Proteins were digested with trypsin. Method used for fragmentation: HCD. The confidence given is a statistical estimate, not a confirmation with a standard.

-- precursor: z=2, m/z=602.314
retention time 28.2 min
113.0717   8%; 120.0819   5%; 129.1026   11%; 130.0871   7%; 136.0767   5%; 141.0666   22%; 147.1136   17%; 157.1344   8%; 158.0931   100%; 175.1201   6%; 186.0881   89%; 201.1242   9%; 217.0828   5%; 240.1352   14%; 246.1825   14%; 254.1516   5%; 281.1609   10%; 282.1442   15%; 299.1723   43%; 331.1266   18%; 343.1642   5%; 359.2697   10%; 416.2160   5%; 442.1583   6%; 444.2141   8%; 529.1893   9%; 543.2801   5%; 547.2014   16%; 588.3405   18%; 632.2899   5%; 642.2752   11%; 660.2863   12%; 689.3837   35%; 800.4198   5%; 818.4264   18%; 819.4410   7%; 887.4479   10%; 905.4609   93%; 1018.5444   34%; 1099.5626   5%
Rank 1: NALSETGGDIVK
Estimated confidence: 0.99
Runners-up: none found
PTMs: none; Monoisotopic mass: 1202.6143 Da; Matched intensity: 78%; Backbone bonds with an ion: 8 of 11; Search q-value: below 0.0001; Stretches of unproven order: N1-A2, G7-D9
Peak identities:
y1	147.1136
y2	246.1825
y3	359.2697
y6	588.3405
y7	689.3837
y8	818.4264
y9	905.4609
y10	1018.5444
b2	186.0881
b3	299.1723
y1-H2O	129.1026
y1-NH3	130.0871
y8-H2O	800.4198
y9-H2O	887.4479
b3-H2O	281.1609
b3-NH3	282.1442
a2	158.0931
LS internal	201.1242
SE internal	217.0828
TGGD internal	331.1266
GGDI internal	343.1642